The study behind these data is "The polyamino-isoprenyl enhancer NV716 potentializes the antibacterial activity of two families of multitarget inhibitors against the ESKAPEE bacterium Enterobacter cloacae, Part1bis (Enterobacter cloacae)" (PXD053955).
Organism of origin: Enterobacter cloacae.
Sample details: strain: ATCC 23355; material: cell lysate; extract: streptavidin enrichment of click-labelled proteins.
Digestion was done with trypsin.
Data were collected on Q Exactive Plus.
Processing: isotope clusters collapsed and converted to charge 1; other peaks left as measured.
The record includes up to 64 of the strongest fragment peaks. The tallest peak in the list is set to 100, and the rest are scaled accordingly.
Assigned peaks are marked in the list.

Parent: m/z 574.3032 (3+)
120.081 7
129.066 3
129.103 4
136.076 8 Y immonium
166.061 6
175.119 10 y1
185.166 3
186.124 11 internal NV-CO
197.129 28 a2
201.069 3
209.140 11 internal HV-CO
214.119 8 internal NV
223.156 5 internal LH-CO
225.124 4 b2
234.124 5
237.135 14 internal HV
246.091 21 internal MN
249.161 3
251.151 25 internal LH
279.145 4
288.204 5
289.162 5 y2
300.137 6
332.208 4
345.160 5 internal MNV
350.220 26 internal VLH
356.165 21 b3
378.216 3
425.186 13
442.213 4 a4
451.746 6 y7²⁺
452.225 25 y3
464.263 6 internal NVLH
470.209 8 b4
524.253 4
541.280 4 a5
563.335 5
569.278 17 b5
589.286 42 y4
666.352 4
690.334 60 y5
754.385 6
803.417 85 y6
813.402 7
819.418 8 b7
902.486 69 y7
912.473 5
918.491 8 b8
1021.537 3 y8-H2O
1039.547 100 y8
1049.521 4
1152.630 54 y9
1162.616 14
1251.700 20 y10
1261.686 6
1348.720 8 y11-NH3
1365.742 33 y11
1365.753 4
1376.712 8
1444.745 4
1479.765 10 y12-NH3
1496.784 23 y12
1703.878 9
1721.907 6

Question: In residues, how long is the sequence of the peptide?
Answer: The peptide has 14 residues.

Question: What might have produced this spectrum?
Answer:
1) (pyro)-QLMNVLHVITHYNR | 0.99

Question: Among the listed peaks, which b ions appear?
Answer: b2, b3, b4, b5, b7 and b8.